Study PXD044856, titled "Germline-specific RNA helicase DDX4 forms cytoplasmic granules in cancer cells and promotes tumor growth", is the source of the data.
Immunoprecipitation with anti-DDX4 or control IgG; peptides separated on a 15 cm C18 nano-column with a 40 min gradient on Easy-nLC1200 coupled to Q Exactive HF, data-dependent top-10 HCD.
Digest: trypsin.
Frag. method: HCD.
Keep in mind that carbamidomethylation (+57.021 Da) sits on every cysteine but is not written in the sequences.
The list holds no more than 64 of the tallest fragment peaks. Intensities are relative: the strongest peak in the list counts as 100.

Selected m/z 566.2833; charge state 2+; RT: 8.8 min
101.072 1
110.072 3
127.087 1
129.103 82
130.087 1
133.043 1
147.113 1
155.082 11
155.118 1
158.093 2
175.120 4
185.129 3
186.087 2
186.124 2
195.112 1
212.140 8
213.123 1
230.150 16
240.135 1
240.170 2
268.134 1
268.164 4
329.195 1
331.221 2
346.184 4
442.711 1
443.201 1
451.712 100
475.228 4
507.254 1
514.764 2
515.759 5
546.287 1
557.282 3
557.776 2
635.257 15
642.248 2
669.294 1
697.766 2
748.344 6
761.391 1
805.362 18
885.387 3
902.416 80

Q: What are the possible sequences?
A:
1) TKPGICENGR (0.99)

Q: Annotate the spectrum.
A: 127.09: int PG-CO | 133.04: C(cam) immonium | 155.08: int PG | 158.09: y1-NH3 | 175.12: y1 | 212.14: b2-H2O | 213.12: b2-NH3 | 230.15: b2 | 268.16: int PGI | 346.18: y3 | 442.71: y8-H2O(2+) | 443.20: y8-NH3(2+) | 451.71: y8(2+) | 475.23: y4 | 515.76: y9(2+) | 557.28: p-H2O(2+) | 635.26: y5 | 748.34: y6 | 805.36: y7 | 885.39: y8-NH3 | 902.42: y8

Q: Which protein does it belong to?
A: Fibrillin-1 (FBN1, P35555), residues 2297 to 2306; number of other genes with the same peptide: 1.

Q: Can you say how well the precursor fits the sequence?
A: Compared with the calculated m/z (566.2824), the error amounts to +1.6 ppm.

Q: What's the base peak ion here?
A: What appears at m/z 451.712 is y8(2+), namely the last 8 residues (PGICENGR), charge 2+.

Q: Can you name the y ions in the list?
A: y1, y3, y4, y5, y6, y7, y8 and y9.